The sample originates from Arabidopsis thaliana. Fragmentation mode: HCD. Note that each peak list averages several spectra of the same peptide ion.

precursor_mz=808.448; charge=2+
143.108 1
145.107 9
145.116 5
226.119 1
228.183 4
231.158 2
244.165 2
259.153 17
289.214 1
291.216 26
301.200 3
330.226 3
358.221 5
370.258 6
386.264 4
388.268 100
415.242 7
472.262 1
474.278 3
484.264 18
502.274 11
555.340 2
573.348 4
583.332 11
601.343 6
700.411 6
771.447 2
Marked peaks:
145.107 → whole tag
231.158 → a1
259.153 → b1
291.216 → y1
330.226 → a2
358.221 → b2
370.258 → y2-H2O
388.268 → y2
415.242 → b3
474.278 → a4
484.264 → b4-H2O
502.274 → b4
573.348 → a5
583.332 → b5-H2O
601.343 → b5
700.411 → b6
771.447 → b7
Ranked matches: {"(itraq4)-NVGSVVAVDQDPK(itraq4)": "99%"}
Mods: an iTRAQ 4-plex tag on the N-terminus and an iTRAQ 4-plex tag on K13
Calculated monoisotopic mass: 1614.8821 Da
Matched intensity: 90%